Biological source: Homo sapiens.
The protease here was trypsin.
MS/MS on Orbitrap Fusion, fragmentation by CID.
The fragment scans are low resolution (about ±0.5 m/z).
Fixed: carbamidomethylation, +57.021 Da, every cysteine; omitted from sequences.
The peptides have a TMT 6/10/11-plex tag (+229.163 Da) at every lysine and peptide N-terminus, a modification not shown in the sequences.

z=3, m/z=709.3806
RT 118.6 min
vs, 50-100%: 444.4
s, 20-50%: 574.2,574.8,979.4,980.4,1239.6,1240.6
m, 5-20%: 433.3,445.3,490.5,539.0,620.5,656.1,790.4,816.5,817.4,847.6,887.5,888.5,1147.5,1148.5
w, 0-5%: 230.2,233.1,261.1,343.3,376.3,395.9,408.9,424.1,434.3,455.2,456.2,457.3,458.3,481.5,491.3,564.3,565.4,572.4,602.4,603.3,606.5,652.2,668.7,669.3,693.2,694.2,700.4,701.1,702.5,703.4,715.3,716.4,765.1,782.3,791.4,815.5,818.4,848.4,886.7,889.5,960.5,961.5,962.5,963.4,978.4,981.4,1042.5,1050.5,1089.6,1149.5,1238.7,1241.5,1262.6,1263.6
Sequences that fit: {"SLSEGLYPYPPEMGK": "99%"}
Modified residues: only the fixed ones; Formula: C92[13C]8H154N18[15N]2O28S; Theoretical neutral mass: 2125.1171 Da; Mass error: +1.3 ppm; Bonds covered: 8 of 14; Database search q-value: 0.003; Order not fixed by the main ion series: S1-L6, P11-E12
Peak labels: y1 at 376.3, y5++ at 395.9, y2 at 433.3, y2 iso1 at 434.3, y6++ at 444.4, b7++ at 490.5, b8++ at 539.0, y3 at 564.3, y3 iso1 at 565.4, y8++ at 574.2, b9++ at 620.5, y9++ at 656.1, y5 at 790.4, y5 iso1 at 791.4, b6 at 816.5, b6 iso1 at 817.4, b13++ at 847.6, y6 at 887.5, y6 iso1 at 888.5, b7-H2O at 961.5, b7 at 979.4, b7 iso1 at 980.4, y8 at 1147.5, y8 iso1 at 1148.5, b9 at 1239.6